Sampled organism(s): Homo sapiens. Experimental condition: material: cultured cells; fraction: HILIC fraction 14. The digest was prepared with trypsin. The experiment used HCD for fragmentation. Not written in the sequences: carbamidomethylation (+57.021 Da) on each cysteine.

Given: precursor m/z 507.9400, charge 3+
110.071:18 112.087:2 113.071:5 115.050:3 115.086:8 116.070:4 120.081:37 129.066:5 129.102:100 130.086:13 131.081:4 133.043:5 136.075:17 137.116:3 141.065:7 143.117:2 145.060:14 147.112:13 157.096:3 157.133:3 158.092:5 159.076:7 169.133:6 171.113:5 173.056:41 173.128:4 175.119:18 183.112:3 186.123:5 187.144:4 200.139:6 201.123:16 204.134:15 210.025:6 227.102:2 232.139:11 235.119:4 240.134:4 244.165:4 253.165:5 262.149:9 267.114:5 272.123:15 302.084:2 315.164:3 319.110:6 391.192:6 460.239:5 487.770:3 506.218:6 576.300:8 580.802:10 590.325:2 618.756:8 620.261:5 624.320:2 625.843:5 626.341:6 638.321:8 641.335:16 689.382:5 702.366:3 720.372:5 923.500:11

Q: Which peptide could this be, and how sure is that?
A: [+43.0058]-EVAGAKPHITAAEGK 0.99

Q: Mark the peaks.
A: imm(H) (110.071), y1-H2O (129.102), y1-NH3 (130.086), a1 (145.060), y1 (147.112), b1 (173.056), y2-H2O (186.123), y2 (204.134), b2 (272.123), a3 (315.164), y6 (576.300), y12^2 (590.325), y13^2 (625.843), y13^2 13C (626.341), y7 (689.382), y9 (923.500)

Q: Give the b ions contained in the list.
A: b1 and b2.

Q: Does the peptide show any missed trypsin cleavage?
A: Zero.

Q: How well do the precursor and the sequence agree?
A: theoretical_mz=507.9388; error=+2.3 ppm.